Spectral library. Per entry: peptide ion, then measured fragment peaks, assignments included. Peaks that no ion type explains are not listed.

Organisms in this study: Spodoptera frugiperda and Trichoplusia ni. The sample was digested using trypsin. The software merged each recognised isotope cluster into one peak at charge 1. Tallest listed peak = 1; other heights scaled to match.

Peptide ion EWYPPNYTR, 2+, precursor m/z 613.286
136.076 0.56 <Y immonium>
158.093 0.03 <y1-NH3>
159.092 0.02 <W immonium>
175.119 0.19 <y1>
212.103 0.03 <internal-PN>
288.135 0.24 <a2>
298.118 0.18 <b2-H2O>
309.156 0.02 <internal-PPN>
316.129 0.12 <b2>
439.228 0.03 <y3>
536.247 0.02 <y4-NH3>
553.273 0.05 <y4>
633.305 0.02 <y5-NH3>
650.325 0.49 <y5>
730.353 0.09 <y6-NH3>
747.379 1.00 <y6>
769.329 0.17 <b6-H2O>
910.440 0.19 <y7>
Estimated confidence: secure